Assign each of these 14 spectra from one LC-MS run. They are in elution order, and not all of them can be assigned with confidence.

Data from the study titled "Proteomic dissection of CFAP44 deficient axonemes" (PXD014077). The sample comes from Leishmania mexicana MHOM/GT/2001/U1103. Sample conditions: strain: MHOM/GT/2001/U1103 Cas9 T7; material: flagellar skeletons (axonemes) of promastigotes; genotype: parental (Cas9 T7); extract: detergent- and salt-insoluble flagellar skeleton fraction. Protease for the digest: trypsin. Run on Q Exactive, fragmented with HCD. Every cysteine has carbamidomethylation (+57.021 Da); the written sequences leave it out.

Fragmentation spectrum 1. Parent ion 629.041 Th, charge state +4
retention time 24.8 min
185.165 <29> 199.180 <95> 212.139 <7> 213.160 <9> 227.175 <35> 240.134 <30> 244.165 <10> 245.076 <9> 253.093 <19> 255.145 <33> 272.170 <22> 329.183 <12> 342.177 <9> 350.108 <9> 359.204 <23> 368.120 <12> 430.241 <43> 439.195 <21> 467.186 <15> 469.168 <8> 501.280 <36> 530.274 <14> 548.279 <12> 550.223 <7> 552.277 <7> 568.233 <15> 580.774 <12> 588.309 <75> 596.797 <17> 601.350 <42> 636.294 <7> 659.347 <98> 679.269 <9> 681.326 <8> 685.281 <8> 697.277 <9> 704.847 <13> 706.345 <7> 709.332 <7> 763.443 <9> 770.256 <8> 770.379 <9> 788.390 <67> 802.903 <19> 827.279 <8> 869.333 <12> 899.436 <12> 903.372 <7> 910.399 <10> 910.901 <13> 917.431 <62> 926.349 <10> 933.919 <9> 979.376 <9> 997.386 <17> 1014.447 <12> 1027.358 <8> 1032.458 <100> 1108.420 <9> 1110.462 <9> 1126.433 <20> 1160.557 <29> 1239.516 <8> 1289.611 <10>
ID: ILVDDHTEGDGAEKDEEASAASPR at M+1
Probability: 0.99
Annotated peaks:
| m/z | ion |
|---|---|
| 185.165 | internal LV-CO |
| 199.180 | a2 |
| 213.160 | internal LV |
| 227.175 | b2 |
| 245.076 | internal DE |
| 253.093 | internal DH |
| 255.145 | y2-NH3 |
| 272.170 | y2 |
| 329.183 | internal AEK |
| 342.177 | y3-NH3 |
| 359.204 | y3 |
| 368.120 | internal DDH |
| 430.241 | y4 |
| 467.186 | internal VDDH |
| 469.168 | internal DDHT |
| 501.280 | y5 |
| 588.309 | y6 |
| 636.294 | y12-H2O++ |
| 659.347 | y7 |
| 709.332 | y14++ |
| 770.379 | y8-H2O |
| 788.390 | y8 |
| 910.399 | y18++ |
| 910.901 | y18++ isotope |
| 917.431 | y9 |
| 1014.447 | y10-H2O |
| 1032.458 | y10 |
| 1160.557 | y11 |

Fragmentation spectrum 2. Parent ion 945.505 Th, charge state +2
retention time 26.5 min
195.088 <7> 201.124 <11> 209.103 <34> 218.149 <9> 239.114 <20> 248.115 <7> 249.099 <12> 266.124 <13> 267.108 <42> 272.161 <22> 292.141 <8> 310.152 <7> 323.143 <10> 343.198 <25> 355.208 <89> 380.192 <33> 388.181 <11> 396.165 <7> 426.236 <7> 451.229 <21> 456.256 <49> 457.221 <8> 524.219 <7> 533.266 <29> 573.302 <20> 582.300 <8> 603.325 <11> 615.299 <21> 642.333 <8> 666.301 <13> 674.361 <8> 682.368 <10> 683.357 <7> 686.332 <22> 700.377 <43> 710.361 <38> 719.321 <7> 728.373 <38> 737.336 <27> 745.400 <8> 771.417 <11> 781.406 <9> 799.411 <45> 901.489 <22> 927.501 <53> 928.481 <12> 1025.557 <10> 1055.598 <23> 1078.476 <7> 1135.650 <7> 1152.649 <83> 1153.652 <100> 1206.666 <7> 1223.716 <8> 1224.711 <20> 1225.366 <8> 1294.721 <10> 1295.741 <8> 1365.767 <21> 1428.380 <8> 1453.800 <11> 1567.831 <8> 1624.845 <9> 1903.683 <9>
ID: AGHGNSAAAPPPFRPVGASK at M+1
Probability: 0.85
Annotated peaks:
| m/z | ion |
|---|---|
| 248.115 | b3-H2O |
| 266.124 | b3 |
| 323.143 | b4 |
| 457.221 | b11-H2O++ |
| 524.219 | b6 |
| 666.301 | b8 |
| 719.321 | b9-H2O |
| 737.336 | b9 |
| 1055.598 | y10 |
| 1152.649 | y11 |
| 1153.652 | y11 isotope |
| 1206.666 | y12-NH3 |
| 1294.721 | y13 |
| 1365.767 | y14 |

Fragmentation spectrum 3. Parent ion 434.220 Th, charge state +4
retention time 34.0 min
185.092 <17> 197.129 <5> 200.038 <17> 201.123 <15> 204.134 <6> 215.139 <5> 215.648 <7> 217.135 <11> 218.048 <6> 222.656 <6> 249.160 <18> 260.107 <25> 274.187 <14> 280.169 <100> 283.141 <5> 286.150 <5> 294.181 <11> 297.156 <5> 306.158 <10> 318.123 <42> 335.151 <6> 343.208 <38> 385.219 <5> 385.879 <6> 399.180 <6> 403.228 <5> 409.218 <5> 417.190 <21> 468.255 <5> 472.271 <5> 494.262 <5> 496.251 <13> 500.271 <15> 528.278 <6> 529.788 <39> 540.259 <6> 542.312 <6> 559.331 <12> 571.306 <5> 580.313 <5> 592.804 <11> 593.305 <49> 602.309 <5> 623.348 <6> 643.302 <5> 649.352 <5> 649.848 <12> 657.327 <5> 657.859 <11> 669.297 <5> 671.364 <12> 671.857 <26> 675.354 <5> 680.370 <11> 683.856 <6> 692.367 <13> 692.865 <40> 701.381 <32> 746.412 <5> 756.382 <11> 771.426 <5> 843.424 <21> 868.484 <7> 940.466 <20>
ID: SM(+15.99)PSLEELRDERVR at M+1
Probability: 0.99
Annotated peaks:
| m/z | ion |
|---|---|
| 215.648 | y3++ |
| 274.187 | y2 |
| 280.169 | y4++ |
| 385.219 | internal LRD |
| 472.271 | y7++ |
| 500.271 | y12+++ |
| 528.278 | y8-NH3++ |
| 559.331 | y4 |
| 592.804 | y9-NH3++ |
| 593.305 | y9-NH3++ isotope |
| 649.352 | y10-NH3++ |
| 649.848 | y10-NH3++ isotope |
| 657.327 | y5-NH3 |
| 657.859 | y10++ |
| 692.367 | y11-H2O++ |
| 692.865 | y11-NH3++ |
| 701.381 | y11++ |

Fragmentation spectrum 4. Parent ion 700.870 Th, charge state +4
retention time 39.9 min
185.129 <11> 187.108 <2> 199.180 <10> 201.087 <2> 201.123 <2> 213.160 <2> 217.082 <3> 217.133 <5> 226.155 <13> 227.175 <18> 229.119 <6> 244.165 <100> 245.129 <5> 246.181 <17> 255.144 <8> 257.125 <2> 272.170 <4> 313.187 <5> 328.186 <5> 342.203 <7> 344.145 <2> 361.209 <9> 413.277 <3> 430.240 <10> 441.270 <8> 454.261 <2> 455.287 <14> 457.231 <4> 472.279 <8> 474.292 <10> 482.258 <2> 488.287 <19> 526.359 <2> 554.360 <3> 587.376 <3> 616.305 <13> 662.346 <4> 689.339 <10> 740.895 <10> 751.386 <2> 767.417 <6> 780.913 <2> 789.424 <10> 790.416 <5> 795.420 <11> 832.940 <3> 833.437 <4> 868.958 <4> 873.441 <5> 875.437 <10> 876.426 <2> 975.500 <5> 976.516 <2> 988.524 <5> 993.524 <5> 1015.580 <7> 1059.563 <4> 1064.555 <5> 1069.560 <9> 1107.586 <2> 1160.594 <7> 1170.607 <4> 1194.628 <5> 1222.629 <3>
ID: LAEPRPMPTAASPPGRTPVGSLGESAPR at M+1
Probability: 0.90
Annotated peaks:
| m/z | ion |
|---|---|
| 185.129 | b2 |
| 255.144 | y2-NH3 |
| 272.170 | y2 |
| 430.240 | y4 |
| 482.258 | internal PRPM |
| 616.305 | y6 |
| 740.895 | y15++ |
| 780.913 | y16-NH3++ |
| 789.424 | y16++ |
| 795.420 | b7 |
| 832.940 | y17++ |
| 833.437 | y17++ isotope |
| 873.441 | y9 |
| 875.437 | b8-NH3 |
| 975.500 | b9-H2O |
| 993.524 | b9 |
| 1064.555 | b10 |
| 1069.560 | y11 |
| 1170.607 | y12 |
| 1194.628 | a12 |
| 1222.629 | b12 |

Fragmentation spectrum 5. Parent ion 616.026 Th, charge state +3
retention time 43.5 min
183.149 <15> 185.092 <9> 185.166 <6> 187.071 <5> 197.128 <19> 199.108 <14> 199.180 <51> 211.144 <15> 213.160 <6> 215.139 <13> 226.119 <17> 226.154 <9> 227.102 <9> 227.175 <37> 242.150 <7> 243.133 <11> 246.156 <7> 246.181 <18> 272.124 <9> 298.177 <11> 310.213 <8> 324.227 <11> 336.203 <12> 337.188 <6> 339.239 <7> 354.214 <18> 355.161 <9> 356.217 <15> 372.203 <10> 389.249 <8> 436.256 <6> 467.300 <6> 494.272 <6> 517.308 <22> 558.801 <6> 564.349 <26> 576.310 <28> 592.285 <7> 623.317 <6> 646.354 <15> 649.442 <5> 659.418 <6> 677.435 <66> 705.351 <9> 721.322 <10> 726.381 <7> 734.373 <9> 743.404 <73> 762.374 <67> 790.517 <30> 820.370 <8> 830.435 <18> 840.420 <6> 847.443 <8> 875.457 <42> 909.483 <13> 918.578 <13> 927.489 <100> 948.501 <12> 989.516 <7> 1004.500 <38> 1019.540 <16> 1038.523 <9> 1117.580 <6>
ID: KPQPIILQPSPEQTLR at M+1
Probability: 0.99
Annotated peaks:
| m/z | ion |
|---|---|
| 183.149 | internal PI-CO |
| 185.092 | internal PS |
| 197.128 | internal TL-H2O |
| 199.108 | internal PE-CO |
| 199.180 | internal II-CO |
| 211.144 | internal PI |
| 215.139 | internal TL |
| 226.119 | internal PQ |
| 226.154 | b2 |
| 227.102 | internal PE |
| 227.175 | internal II |
| 242.150 | internal LQ |
| 324.227 | internal PII |
| 336.203 | b3-H2O |
| 337.188 | b3-NH3 |
| 354.214 | b3 |
| 355.161 | internal PEQ |
| 372.203 | y6++ |
| 389.249 | y3 |
| 436.256 | internal PQPI |
| 517.308 | y4 |
| 564.349 | b5 |
| 576.310 | y10-NH3++ |
| 646.354 | y5 |
| 649.442 | a6 |
| 659.418 | b6-H2O |
| 677.435 | b6 |
| 726.381 | y6-NH3 |
| 743.404 | y6 |
| 790.517 | b7 |
| 830.435 | y7 |
| 909.483 | y8-H2O |
| 918.578 | b8 |
| 927.489 | y8 |
| 1038.523 | y9-NH3 |

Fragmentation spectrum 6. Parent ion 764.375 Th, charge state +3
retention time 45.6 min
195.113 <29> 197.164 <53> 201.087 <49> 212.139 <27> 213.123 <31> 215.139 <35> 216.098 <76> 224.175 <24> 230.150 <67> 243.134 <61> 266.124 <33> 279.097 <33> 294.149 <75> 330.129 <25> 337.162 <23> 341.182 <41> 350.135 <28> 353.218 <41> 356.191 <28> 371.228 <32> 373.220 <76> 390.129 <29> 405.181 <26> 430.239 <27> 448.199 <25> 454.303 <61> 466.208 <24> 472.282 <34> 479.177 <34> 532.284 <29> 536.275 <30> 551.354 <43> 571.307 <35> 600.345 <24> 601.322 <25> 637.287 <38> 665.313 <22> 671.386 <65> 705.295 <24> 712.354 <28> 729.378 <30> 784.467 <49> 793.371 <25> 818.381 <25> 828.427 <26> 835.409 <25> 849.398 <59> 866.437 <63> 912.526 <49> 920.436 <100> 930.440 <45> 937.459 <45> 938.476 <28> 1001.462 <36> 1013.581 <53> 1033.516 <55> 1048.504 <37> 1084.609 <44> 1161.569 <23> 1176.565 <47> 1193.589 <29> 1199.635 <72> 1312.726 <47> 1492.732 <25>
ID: KLEAEYDALQQAHQELEM(+15.99)K at M+1
Probability: 0.99
Annotated peaks:
| m/z | ion |
|---|---|
| 213.123 | b4-NH3++ |
| 224.175 | b2-H2O |
| 230.150 | y2-CH4SO |
| 294.149 | y2 |
| 330.129 | internal EAE |
| 337.162 | internal QAH |
| 350.135 | internal YDA |
| 353.218 | b3-H2O |
| 371.228 | b3 |
| 405.181 | y3-H2O |
| 479.177 | internal AEYD |
| 536.275 | y4 |
| 571.307 | b5 |
| 601.322 | y5-CH4SO |
| 665.313 | y5 |
| 712.354 | y12-H2O++ |
| 729.378 | y6-CH4SO |
| 793.371 | y6 |
| 849.398 | b7 |
| 866.437 | y7-CH4SO |
| 920.436 | b8 |
| 930.440 | y7 |
| 1001.462 | y8 |
| 1033.516 | b9 |
| 1161.569 | b10 |
| 1193.589 | y10-CH4SO |
| 1492.732 | y13-CH4SO |

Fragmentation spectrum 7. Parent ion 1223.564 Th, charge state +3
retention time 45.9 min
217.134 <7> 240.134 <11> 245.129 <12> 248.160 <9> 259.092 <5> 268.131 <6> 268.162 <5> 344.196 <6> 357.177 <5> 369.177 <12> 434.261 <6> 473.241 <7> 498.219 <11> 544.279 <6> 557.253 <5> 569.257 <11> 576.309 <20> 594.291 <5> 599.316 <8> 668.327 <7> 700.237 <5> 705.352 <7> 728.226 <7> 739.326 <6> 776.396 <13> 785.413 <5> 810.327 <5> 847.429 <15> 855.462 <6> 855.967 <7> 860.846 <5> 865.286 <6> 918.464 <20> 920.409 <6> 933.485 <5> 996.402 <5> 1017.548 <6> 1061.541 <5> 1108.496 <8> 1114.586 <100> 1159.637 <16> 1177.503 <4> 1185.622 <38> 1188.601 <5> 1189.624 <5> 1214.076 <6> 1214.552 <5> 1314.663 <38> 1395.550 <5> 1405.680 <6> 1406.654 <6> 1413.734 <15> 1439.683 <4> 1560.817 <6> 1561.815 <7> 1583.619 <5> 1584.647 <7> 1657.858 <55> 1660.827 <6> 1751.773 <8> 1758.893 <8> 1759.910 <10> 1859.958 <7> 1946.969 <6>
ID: TSPAAEEAVHDGCEEHSTTPFVEAPVAAAEGTATAR at M+2
Probability: 0.99
Annotated peaks:
| m/z | ion |
|---|---|
| 217.134 | internal PF-CO |
| 240.134 | internal PAA |
| 245.129 | internal PF |
| 259.092 | internal EE |
| 268.131 | b3-H2O |
| 344.196 | internal PFV |
| 357.177 | b4 |
| 369.177 | internal PAAE |
| 473.241 | internal PFVE |
| 498.219 | internal PAAEE |
| 544.279 | internal PFVEA |
| 557.253 | b6 |
| 569.257 | internal PAAEEA |
| 576.309 | y6 |
| 705.352 | y7 |
| 739.326 | b8-H2O |
| 776.396 | y8 |
| 847.429 | y9 |
| 860.846 | b16++ |
| 918.464 | y10 |
| 996.402 | b19-H2O++ |
| 1108.496 | b11 |
| 1114.586 | y12 |
| 1185.622 | y13 |
| 1314.663 | y14 |
| 1413.734 | y15 |
| 1560.817 | y16 |
| 1561.815 | y16 isotope |
| 1583.619 | b15 |
| 1657.858 | y17 |
| 1758.893 | y18 |
| 1759.910 | y18 isotope |
| 1859.958 | y19 |
| 1946.969 | y20 |

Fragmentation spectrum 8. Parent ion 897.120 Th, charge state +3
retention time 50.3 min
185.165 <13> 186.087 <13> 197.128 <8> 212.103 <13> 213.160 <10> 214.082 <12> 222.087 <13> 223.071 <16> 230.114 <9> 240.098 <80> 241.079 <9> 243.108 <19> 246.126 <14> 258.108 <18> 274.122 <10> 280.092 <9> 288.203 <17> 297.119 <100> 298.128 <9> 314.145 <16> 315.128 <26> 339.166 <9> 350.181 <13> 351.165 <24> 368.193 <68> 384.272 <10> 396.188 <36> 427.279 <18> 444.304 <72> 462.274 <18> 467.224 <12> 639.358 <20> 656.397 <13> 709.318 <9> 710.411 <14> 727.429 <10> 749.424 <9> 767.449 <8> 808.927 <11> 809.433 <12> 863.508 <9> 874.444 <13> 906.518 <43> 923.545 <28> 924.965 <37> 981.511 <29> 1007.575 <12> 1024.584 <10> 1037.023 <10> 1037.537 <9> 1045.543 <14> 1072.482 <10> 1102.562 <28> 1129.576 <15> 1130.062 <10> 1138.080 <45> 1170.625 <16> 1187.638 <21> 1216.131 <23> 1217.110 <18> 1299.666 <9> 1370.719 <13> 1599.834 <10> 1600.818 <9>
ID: EQGVANQLTMTQAEYTPVAPDIRR at M+1
Probability: 0.99
Annotated peaks:
| m/z | ion |
|---|---|
| 186.087 | internal QG |
| 197.128 | internal PV |
| 230.114 | a2 |
| 240.098 | b2-H2O |
| 241.079 | b2-NH3 |
| 243.108 | internal NQ |
| 258.108 | b2 |
| 297.119 | b3-H2O |
| 314.145 | internal ANQ |
| 315.128 | b3 |
| 396.188 | b4-H2O |
| 427.279 | y3-NH3 |
| 444.304 | y3 |
| 462.274 | y8++ |
| 467.224 | b5-H2O |
| 639.358 | y5-NH3 |
| 656.397 | y5 |
| 709.318 | b7-H2O |
| 727.429 | y6 |
| 808.927 | y14++ |
| 809.433 | y14++ isotope |
| 874.444 | y15++ |
| 906.518 | y8-NH3 |
| 923.545 | y8 |
| 924.965 | y16++ |
| 981.511 | y17++ |
| 1007.575 | y9-NH3 |
| 1024.584 | y9 |
| 1037.023 | y18-NH3++ |
| 1045.543 | y18++ |
| 1102.562 | y19++ |
| 1129.576 | y20-NH3++ |
| 1138.080 | y20++ |
| 1170.625 | y10-NH3 |
| 1187.638 | y10 |
| 1216.131 | y22++ |
| 1299.666 | y11-NH3 |
| 1370.719 | y12-NH3 |
| 1599.834 | y14-NH3 |

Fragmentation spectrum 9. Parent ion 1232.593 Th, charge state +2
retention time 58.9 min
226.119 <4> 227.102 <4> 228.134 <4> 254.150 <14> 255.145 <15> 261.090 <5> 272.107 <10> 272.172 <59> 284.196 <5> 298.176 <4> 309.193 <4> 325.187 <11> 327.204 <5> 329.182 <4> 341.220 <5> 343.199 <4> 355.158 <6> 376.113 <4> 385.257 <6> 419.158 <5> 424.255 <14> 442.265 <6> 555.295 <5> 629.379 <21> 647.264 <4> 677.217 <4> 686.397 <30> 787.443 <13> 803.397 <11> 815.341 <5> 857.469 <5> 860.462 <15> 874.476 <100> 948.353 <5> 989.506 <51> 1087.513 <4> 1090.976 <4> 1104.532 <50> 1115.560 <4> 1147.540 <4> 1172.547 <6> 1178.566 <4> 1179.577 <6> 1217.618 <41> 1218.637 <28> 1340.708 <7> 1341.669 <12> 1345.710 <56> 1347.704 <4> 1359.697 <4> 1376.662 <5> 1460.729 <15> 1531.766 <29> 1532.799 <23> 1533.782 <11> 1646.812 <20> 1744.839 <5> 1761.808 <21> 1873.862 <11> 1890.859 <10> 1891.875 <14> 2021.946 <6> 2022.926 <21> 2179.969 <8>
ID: AVLGTMEDDADKIDDSTGPFIPR at M+1
Probability: 0.99
Annotated peaks:
| m/z | ion |
|---|---|
| 255.145 | y2-NH3 |
| 261.090 | internal ME |
| 272.172 | y2 |
| 284.196 | b3 |
| 341.220 | b4 |
| 385.257 | y3 |
| 419.158 | internal GTME |
| 424.255 | b5-H2O |
| 442.265 | b5 |
| 555.295 | b6-H2O |
| 629.379 | y5 |
| 686.397 | y6 |
| 787.443 | y7 |
| 874.476 | y8 |
| 989.506 | y9 |
| 1087.513 | y10-NH3 |
| 1104.532 | y10 |
| 1217.618 | y11 |
| 1345.710 | y12 |
| 1460.729 | y13 |
| 1531.766 | y14 |
| 1646.812 | y15 |
| 1761.808 | y16 |
| 1873.862 | y17-NH3 |
| 1890.859 | y17 |
| 1891.875 | y17 isotope |
| 2021.946 | y18 |
| 2179.969 | y20 |

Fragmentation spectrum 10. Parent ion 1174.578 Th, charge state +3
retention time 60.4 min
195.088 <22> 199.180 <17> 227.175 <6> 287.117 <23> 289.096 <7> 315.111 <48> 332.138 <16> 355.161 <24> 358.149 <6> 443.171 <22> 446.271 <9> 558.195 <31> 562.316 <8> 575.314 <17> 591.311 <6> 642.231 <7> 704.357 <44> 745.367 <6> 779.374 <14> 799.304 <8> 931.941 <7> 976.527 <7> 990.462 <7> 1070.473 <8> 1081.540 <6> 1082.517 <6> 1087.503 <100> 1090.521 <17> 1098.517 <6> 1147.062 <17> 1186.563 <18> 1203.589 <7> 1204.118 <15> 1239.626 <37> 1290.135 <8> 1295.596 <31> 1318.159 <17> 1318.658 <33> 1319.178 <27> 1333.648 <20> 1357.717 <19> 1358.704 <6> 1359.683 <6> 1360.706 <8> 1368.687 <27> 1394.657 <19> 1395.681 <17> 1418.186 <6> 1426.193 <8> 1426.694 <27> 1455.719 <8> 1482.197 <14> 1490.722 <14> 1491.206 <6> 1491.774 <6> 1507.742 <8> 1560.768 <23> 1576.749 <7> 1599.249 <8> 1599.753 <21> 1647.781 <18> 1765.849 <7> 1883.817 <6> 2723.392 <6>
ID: LLPGCQ(+0.98)DTGTAIIAGYRGDQVFVPGNDEEAISR at M+1
Probability: 0.85
Annotated peaks:
| m/z | ion |
|---|---|
| 199.180 | a2 |
| 227.175 | b2 |
| 315.111 | internal PGC |
| 446.271 | y4 |
| 575.314 | y5 |
| 704.357 | y6 |
| 990.462 | y9 |
| 1070.473 | y10-NH3 |
| 1087.503 | y10 |
| 1090.521 | y20++ |
| 1147.062 | y21++ |
| 1186.563 | y11 |
| 1203.589 | y22++ |
| 1318.159 | y25++ |
| 1318.658 | y25++ isotope |
| 1333.648 | y12 |
| 1359.683 | y26-H2O++ |
| 1368.687 | y26++ |
| 1395.681 | b14-NH3 |
| 1426.193 | y27++ |
| 1426.694 | y27++ isotope |
| 1482.197 | y28-NH3++ |
| 1490.722 | y28++ |
| 1560.768 | y14 |
| 1599.249 | y30++ |
| 1599.753 | y30++ isotope |
| 1647.781 | y31++ |

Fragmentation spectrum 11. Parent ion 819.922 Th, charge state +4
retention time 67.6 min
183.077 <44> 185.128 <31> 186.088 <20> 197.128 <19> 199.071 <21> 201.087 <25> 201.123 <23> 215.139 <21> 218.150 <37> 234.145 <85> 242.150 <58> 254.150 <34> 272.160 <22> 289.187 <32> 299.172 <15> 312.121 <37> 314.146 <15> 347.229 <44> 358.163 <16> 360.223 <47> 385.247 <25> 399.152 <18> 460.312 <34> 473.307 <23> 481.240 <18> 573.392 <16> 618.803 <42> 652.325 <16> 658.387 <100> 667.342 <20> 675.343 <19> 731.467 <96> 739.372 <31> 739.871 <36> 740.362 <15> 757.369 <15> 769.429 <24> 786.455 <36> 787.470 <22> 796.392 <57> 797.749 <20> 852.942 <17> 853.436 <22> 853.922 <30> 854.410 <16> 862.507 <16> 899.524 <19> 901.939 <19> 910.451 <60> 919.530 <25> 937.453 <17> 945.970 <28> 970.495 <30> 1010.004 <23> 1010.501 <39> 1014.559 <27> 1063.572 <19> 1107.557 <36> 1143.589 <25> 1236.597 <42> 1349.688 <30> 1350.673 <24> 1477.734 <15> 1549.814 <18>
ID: IAADVDRTQHEIQNLDAQIEDLQGQIAAAK at M+2
Probability: 0.90
Close rivals: IAADVDRTQHEIQNLDAQ(+0.98)IEDLQGQIAAAK at M+1 (0.10)
Annotated peaks, assuming the first:
| m/z | ion |
|---|---|
| 185.128 | b2 |
| 186.088 | internal QG |
| 201.123 | y2-NH3 |
| 218.150 | y2 |
| 242.150 | internal IQ |
| 272.160 | y3-NH3 |
| 289.187 | y3 |
| 299.172 | internal LQG |
| 314.146 | internal QGQ |
| 358.163 | internal IED |
| 360.223 | y4 |
| 473.307 | y5 |
| 618.803 | b11++ |
| 658.387 | y7 |
| 675.343 | b12++ |
| 739.372 | b13++ |
| 739.871 | b13++ isotope |
| 769.429 | y8-NH3 |
| 786.455 | y8 |
| 796.392 | b14++ |
| 852.942 | b15++ |
| 853.436 | b15++ isotope |
| 899.524 | y9 |
| 901.939 | b16-NH3++ |
| 910.451 | b16++ |
| 937.453 | b17-NH3++ |
| 945.970 | b17++ |
| 970.495 | b9 |
| 1010.004 | b18++ |
| 1010.501 | b18++ isotope |
| 1014.559 | y10 |
| 1107.557 | b10 |
| 1143.589 | y11 |
| 1236.597 | b11 |
| 1349.688 | b12 |
| 1477.734 | b13 |

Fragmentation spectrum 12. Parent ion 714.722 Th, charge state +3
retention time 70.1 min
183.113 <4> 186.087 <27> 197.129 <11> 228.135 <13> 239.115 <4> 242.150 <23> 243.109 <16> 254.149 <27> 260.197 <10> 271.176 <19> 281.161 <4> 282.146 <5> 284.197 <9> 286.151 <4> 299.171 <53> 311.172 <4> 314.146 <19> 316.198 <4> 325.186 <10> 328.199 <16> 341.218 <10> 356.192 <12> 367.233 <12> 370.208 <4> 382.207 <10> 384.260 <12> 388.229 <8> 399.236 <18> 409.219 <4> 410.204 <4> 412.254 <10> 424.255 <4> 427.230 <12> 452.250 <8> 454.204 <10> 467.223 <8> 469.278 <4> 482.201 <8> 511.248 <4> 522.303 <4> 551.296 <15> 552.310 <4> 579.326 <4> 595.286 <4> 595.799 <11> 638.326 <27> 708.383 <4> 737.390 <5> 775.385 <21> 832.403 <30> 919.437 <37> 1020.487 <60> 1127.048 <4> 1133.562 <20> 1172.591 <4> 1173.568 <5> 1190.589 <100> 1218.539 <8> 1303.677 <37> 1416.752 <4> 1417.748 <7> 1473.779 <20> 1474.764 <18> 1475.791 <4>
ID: AGIGGALQGLIGLTSGHSYGGVR at M+1
Probability: 0.99
Annotated peaks:
| m/z | ion |
|---|---|
| 186.087 | internal QG |
| 228.135 | internal GIG |
| 242.150 | b3 |
| 271.176 | a4 |
| 281.161 | b4-H2O |
| 284.197 | internal GLI |
| 299.171 | b4 |
| 328.199 | a5 |
| 341.218 | internal GLIG |
| 356.192 | b5 |
| 370.208 | internal GALQ |
| 388.229 | y4 |
| 399.236 | a6 |
| 409.219 | b6-H2O |
| 412.254 | internal LQGL |
| 427.230 | b6 |
| 522.303 | b7-H2O |
| 551.296 | y5 |
| 595.799 | y12++ |
| 638.326 | y6 |
| 708.383 | prec-H2O+++ |
| 737.390 | y15++ |
| 775.385 | y7 |
| 832.403 | y8 |
| 919.437 | y9 |
| 1020.487 | y10 |
| 1133.562 | y11 |
| 1172.591 | y12-H2O |
| 1173.568 | y12-NH3 |
| 1190.589 | y12 |
| 1303.677 | y13 |
| 1416.752 | y14 |
| 1417.748 | y14 isotope |
| 1473.779 | y15 |

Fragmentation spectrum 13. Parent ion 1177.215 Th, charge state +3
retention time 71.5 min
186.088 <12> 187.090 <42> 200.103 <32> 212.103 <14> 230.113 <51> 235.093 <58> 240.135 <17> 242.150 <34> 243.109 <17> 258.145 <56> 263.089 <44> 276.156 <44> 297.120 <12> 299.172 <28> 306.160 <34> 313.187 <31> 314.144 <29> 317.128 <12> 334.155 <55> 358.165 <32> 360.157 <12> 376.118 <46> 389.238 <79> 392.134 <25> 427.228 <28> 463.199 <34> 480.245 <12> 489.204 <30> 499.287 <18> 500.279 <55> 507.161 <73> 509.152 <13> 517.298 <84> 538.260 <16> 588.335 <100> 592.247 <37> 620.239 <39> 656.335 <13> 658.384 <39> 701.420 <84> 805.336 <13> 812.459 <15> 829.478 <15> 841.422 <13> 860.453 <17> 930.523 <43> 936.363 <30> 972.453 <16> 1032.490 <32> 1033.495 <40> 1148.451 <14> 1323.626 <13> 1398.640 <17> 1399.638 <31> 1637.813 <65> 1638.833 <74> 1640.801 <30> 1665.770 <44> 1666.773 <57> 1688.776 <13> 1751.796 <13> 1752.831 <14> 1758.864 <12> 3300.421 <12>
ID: MMEDIMNATQIQNALASTDDQM(+15.99)QTQLAQLEK at M+3
Probability: 0.75
Annotated peaks:
| m/z | ion |
|---|---|
| 186.088 | internal NA |
| 200.103 | internal AQ |
| 212.103 | internal TQ-H2O |
| 230.113 | internal TQ |
| 235.093 | a2 |
| 242.150 | internal QI |
| 243.109 | internal QN |
| 258.145 | y2-H2O |
| 263.089 | b2 |
| 276.156 | y2 |
| 299.172 | internal NAL |
| 313.187 | internal QLA |
| 314.144 | internal QNA |
| 317.128 | internal MNA |
| 360.157 | internal DIM |
| 376.118 | internal MED |
| 389.238 | y3 |
| 392.134 | b3 |
| 427.228 | internal IQNA |
| 489.204 | internal MEDI |
| 499.287 | y4-H2O |
| 507.161 | b4 |
| 517.298 | y4 |
| 588.335 | y5 |
| 592.247 | a5 |
| 620.239 | b5 |
| 701.420 | y6 |
| 812.459 | y7-NH3 |
| 829.478 | y7 |
| 930.523 | y8 |
| 936.363 | b8 |
| 1148.451 | b10-NH3 |

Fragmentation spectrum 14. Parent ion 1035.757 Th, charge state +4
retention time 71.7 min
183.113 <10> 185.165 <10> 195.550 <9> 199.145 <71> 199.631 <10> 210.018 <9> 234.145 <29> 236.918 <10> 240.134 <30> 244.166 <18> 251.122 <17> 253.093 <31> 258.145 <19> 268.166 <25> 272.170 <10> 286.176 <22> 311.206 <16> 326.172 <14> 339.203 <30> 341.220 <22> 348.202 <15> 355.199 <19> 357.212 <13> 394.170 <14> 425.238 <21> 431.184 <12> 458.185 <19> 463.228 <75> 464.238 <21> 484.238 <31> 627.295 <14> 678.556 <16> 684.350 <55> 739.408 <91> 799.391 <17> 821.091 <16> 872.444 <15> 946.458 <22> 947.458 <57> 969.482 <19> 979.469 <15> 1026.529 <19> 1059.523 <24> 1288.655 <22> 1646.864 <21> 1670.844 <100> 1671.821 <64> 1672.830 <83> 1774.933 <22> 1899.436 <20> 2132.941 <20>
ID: VVSALNDDIYEHSHPVEVPIHDPGDITQIFDSISYSK at M+3
Probability: 0.45
Close rivals: VVSALN(+0.98)DDIYEHSHPVEVPIHDPGDITQIFDSISYSK at M+2 (0.45)
Annotated peaks, assuming the first:
| m/z | ion |
|---|---|
| 199.145 | b2 |
| 234.145 | y2 |
| 240.134 | internal VSA-H2O |
| 258.145 | internal VSA |
| 268.166 | b3-H2O |
| 286.176 | b3 |
| 326.172 | internal PVE |
| 339.203 | b4-H2O |
| 348.202 | internal PIH |
| 357.212 | b4 |
| 425.238 | internal PVEV |
| 463.228 | internal HPVE |
| 484.238 | y4 |
| 684.350 | y6 |
| 799.391 | y7 |
| 946.458 | y8 |
| 947.458 | y8 isotope |
| 1059.523 | y9 |
| 1288.655 | y11 |
| 1670.844 | y15 |